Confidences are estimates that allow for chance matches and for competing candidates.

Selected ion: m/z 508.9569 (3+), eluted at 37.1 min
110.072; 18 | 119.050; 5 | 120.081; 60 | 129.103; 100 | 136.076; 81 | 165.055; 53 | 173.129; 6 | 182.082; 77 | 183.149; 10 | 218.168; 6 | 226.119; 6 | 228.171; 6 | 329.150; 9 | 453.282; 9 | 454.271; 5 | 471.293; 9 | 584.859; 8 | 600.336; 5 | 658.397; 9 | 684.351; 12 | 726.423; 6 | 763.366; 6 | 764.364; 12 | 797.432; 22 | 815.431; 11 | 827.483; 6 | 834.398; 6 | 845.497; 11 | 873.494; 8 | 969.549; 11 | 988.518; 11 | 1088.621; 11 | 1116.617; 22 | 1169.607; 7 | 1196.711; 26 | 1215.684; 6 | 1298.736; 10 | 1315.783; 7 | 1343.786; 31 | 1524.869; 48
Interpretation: KVKDEKIRQAFY
Match confidence: 99%
PTMs: none
Mass error: +1.9 ppm
Protein match: Structural maintenance of chromosomes protein 4 (SMC4, Q9NTJ3)
Taxon: Homo sapiens
Observed mass: 1523.849 Da
Assignments:
110.072; 18 "unknown" | 119.050; 5 "unknown" | 120.081; 60 "imm F" | 129.103; 100 "unknown" | 136.076; 81 "imm Y" | 165.055; 53 "unknown" | 173.129; 6 "unknown" | 182.082; 77 "y1" | 183.149; 10 "unknown" | 218.168; 6 "unknown" | 226.119; 6 "unknown" | 228.171; 6 "b2" | 329.150; 9 "y2" | 453.282; 9 "b4-H2O" | 454.271; 5 "b4-NH3" | 471.293; 9 "b4" | 584.859; 8 "unknown" | 600.336; 5 "b5" | 658.397; 9 "unknown" | 684.351; 12 "y5" | 726.423; 6 "unknown" | 763.366; 6 "unknown" | 764.364; 12 "unknown" | 797.432; 22 "y6" | 815.431; 11 "unknown" | 827.483; 6 "unknown" | 834.398; 6 "unknown" | 845.497; 11 "unknown" | 873.494; 8 "unknown" | 969.549; 11 "unknown" | 988.518; 11 "unknown" | 1088.621; 11 "unknown" | 1116.617; 22 "unknown" | 1169.607; 7 "y9" | 1196.711; 26 "b10" | 1215.684; 6 "unknown" | 1298.736; 10 "unknown" | 1315.783; 7 "a11" | 1343.786; 31 "b11" | 1524.869; 48 "unknown"

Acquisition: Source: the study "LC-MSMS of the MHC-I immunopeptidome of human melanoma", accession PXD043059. The biological material was derived from Homo sapiens. Tissue or cell lysis in CHAPS buffer, MHC I immunoprecipitation with W6/32 antibody beads, acid elution, C18 stage-tip peptide isolation; nanoLC-MS/MS on Orbitrap (Q Exactive HF / HF-X), positive mode, data-dependent acquisition. Recorded for this sample: extract: MHC class I immunoprecipitated peptides. Peptides analyzed as is, no protease digest.